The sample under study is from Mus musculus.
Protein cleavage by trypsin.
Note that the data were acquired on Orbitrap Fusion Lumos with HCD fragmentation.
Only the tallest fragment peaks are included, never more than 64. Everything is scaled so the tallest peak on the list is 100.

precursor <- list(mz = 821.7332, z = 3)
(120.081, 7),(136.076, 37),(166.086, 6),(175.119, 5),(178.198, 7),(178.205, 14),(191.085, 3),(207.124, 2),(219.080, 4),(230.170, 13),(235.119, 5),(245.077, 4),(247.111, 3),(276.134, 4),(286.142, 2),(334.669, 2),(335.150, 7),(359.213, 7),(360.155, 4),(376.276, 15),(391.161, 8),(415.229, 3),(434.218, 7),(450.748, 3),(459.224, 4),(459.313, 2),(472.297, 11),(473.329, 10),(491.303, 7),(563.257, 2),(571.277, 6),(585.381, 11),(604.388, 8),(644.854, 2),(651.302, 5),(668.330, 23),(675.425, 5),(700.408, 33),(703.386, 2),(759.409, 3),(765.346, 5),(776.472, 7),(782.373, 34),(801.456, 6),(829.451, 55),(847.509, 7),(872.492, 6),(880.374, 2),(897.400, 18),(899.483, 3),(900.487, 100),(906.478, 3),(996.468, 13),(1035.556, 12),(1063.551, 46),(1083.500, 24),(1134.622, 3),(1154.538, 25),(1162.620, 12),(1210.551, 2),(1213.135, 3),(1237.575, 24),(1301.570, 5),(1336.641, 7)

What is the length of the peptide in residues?
Residue count: 19.

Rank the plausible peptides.
(tmt)-EILDEAYVM(ox)ASVDNPHVC(cam)R
Certainty: confident, 99%

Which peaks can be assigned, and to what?
b6 = 900.49, b5 = 829.45, b7 = 1063.55, imm. Y = 136.08, y6 = 782.37, b4 = 700.41, y10 = 1154.54, y9 = 1083.50, y11-CH4SO = 1237.58, y5 = 668.33, y7 = 897.40, y8 = 996.47, tag ion = 230.17, a7 = 1035.56, b8 = 1162.62, b2 = 472.30, b3 = 585.38, y3 = 434.22, b1 = 359.21, y2 = 335.15, y12-CH4SO = 1336.64, a5 = 801.46, a6 = 872.49, y4 = 571.28, internal PH = 235.12, y6-NH3 = 765.35, y11 = 1301.57, y1 = 175.12, internal M(ox)A = 219.08, internal DE = 245.08, internal VM(ox) = 247.11, internal M(ox)A-CO = 191.09, a8 = 1134.62, y4 2+ = 286.14, y7-NH3 = 880.37, internal PH-CO = 207.12, y5 2+ = 334.67

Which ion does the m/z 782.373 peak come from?
What appears at m/z 782.373 is y6, namely the last 6 residues (NPHVCR), charge 1+.

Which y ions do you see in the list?
y1, y2, y3, y4, y5, y6, y7, y8, y9, y10 and y11.

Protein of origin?
Epidermal growth factor receptor (Egfr, Q01279), residues 760 to 778.